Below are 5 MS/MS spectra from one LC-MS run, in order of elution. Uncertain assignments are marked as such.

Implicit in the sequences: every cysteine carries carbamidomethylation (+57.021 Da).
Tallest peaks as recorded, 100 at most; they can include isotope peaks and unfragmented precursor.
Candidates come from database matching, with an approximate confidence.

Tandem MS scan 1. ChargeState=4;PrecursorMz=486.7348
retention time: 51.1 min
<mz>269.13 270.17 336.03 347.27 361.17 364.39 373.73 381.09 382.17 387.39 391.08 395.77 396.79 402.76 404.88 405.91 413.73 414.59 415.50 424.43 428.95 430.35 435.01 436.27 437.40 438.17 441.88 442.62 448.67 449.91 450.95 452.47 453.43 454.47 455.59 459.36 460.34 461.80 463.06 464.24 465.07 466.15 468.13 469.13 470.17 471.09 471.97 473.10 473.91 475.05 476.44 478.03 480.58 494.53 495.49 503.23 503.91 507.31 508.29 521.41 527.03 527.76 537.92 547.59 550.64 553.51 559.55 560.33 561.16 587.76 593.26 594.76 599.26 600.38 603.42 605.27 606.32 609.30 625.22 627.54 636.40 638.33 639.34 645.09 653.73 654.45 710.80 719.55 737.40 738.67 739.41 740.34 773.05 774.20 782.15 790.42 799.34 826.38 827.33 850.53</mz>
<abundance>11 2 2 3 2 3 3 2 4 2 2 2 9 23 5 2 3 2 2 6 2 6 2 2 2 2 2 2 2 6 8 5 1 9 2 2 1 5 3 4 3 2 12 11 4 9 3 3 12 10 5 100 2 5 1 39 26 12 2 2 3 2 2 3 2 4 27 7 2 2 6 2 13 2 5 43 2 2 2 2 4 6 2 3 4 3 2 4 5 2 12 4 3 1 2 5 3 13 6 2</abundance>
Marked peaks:
b2	269.13
y3	347.27
b3	382.17
b10 3+	402.76
b8 2+	503.23
y4	507.31
y4 M+1	508.29
y14 3+ or b9 2+	559.55
y15 3+	605.27
y5	638.33
y5 M+1	639.34
y6	739.41
y6 M+1	740.34
y7	826.38
y7 M+1	827.33
Suggested sequence: MHLQDKDHISTMCLSK (confidence 99%)
Source protein: Translation initiation factor eIF2B subunit epsilon (GCD6, P32501)

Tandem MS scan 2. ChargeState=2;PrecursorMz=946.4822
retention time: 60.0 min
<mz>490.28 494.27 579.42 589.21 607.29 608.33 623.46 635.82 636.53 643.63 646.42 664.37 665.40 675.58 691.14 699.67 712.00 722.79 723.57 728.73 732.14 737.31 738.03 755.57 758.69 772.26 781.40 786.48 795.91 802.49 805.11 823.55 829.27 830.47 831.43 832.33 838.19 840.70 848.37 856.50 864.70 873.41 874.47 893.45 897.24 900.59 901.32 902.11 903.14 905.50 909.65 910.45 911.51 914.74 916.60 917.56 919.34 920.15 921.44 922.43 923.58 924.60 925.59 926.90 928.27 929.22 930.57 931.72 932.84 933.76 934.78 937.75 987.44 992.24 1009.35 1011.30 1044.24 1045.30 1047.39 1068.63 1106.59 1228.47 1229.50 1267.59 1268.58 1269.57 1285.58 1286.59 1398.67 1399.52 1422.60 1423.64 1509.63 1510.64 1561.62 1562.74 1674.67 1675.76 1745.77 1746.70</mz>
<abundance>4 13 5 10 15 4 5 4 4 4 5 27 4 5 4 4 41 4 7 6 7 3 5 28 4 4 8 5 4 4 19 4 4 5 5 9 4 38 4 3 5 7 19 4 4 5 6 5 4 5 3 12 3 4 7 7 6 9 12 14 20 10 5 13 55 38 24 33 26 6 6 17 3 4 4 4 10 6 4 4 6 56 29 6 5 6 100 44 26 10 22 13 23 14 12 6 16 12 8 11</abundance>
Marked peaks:
y4	494.27
b6-H2O	589.21
b6	607.29
b6 M+1	608.33
b7-H2O	646.42
b7	664.37
b7 M+1	665.40
y13 2+	712.00
y14 2+	755.57
y6	786.48
y15 2+	805.11
b9-H2O	830.47
y16 2+	840.70
b9	848.37
b10	905.50
prec-H2O 2+	937.75
y8	987.44
b12	1106.59
y11	1228.47
y11 M+1	1229.50
y12-H2O	1267.59
b13	1269.57
y12	1285.58
y12 M+1	1286.59
b14	1398.67
b14 M+1	1399.52
y13	1422.60
y13 M+1	1423.64
y14	1509.63
y14 M+1	1510.64
b15	1561.62
b15 M+1	1562.74
b16	1674.67
b16 M+1	1675.76
b17	1745.77
b17 M+1	1746.70
Suggested sequence: VIAVSHGPSGSNYEYLAK (confidence 99%)
Source protein: Glutathione-specific gamma-glutamylcyclotransferase (GCG1, P32656)

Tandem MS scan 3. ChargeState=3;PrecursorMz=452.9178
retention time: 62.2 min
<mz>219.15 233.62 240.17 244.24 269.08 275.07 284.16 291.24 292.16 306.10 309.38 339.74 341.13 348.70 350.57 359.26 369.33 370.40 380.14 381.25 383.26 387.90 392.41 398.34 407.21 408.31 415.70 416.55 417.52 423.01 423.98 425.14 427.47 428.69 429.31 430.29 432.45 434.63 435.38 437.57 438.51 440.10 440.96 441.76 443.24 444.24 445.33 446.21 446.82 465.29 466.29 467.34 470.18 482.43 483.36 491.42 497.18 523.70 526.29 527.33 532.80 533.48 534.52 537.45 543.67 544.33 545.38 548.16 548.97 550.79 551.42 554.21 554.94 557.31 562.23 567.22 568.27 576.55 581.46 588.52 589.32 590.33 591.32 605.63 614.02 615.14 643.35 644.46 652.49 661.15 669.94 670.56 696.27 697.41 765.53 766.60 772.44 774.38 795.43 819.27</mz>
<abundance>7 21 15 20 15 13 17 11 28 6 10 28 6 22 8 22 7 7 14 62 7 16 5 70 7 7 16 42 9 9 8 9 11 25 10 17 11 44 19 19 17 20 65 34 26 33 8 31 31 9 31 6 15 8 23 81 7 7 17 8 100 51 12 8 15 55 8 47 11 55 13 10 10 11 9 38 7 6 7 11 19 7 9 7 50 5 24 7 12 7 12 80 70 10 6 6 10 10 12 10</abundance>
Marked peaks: nothing assigned
Suggested sequence: unassigned

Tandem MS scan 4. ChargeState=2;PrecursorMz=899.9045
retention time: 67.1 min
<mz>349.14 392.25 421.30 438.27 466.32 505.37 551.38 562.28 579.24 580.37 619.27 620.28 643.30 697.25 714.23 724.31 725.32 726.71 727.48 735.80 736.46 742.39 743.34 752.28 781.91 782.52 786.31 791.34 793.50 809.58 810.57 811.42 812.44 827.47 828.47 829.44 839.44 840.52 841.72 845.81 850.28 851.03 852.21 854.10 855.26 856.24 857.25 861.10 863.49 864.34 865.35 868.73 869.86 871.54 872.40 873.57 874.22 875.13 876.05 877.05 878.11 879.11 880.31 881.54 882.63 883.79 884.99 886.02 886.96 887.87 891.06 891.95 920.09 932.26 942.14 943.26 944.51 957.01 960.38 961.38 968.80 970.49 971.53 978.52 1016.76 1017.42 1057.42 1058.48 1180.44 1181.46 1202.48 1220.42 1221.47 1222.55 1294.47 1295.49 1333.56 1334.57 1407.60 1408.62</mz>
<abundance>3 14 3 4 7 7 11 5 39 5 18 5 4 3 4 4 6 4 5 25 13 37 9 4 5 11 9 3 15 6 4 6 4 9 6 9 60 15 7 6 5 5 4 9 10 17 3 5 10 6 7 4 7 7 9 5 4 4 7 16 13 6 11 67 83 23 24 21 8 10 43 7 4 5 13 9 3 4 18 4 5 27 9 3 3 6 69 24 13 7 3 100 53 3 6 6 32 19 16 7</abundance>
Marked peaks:
y3	392.25
a4	438.27
b4	466.32
y4	505.37
b5-NH3	562.28
b5	579.24
b5 M+1	580.37
y5	619.27
y5 M+1	620.28
a6	714.23
b6-H2O	724.31
b6-NH3	725.32
y12 2+	735.80
b6	742.39
b6 M+1	743.34
y6	782.52
y13 2+	793.50
b7-H2O	811.42
b7	829.44
y7	839.44
y7 M+1	840.52
prec-H2O 2+	891.06
b8	960.38
b8 M+1	961.38
y8	970.49
y8 M+1	971.53
b9	1017.42
y9	1057.42
y9 M+1	1058.48
b10	1180.44
b10 M+1	1181.46
y10-H2O	1202.48
y10	1220.42
y10 M+1	1221.47
b11	1294.47
b11 M+1	1295.49
y11	1333.56
y11 M+1	1334.57
b12	1407.60
b12 M+1	1408.62
Suggested sequence: VNDHLYSMGYNIGCR (confidence 99%)
Source protein: Trafficking protein particle complex subunit BET3 (BET3, P36149)

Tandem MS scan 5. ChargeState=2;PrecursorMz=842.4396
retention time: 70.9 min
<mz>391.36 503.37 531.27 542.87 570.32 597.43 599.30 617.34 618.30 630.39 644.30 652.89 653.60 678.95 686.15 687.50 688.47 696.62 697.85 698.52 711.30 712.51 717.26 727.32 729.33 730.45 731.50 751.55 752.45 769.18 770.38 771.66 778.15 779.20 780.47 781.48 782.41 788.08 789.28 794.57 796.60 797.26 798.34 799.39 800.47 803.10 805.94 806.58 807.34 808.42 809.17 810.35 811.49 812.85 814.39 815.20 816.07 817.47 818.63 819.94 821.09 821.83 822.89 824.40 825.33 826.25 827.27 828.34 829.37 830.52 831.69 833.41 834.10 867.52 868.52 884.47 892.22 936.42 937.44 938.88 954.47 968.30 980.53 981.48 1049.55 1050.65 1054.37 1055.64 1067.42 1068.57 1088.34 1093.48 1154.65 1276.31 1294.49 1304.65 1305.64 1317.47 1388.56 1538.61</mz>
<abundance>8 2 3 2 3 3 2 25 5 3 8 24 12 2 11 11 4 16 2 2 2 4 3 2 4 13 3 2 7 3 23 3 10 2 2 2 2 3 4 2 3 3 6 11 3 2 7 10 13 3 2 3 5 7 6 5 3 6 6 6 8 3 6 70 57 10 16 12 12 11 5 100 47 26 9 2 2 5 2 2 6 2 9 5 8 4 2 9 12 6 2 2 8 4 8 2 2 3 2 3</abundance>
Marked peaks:
y6-H2O	599.30
y6	617.34
y6 M+1	618.30
y12 2+	652.89
y13-H2O 2+ or b6-NH3	687.50
y13 2+	696.62
y7-H2O	712.51
y7	730.45
y7 M+1	731.50
y14 2+	778.15
b7-H2O	799.39
b7	817.47
prec-H2O 2+	833.41
y8	867.52
y8 M+1	868.52
b8-H2O	936.42
b8	954.47
y9	980.53
y9 M+1	981.48
b9-H2O	1049.55
b9	1067.42
b9 M+1	1068.57
y12	1304.65
y12 M+1	1305.64
Suggested sequence: EYSPNLIHLPTTNGK (confidence 99%)
Source protein: Fumarate reductase 2 (OSM1, P21375)

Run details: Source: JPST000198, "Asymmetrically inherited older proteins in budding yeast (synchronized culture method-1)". Biological source: Saccharomyces cerevisiae. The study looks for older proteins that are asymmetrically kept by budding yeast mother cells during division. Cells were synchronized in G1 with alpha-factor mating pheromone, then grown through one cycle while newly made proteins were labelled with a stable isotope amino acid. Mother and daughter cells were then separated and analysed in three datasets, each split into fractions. Alpha-factor G1 arrest, one synchronized cycle with stable isotope amino acid pulse labelling of new proteins, separation of mother and daughter cells, protein fractionation into up to 24 fractions, LC-MS/MS on LTQ Orbitrap. Experimental condition: material: daughter cells; treatment: alpha-factor synchronization; time: one cell cycle after G1 release; fraction: fraction 16. Enzyme used for proteolysis: trypsin. Instrument: LTQ Orbitrap. MS2 resolution: low (0.5 m/z tolerance).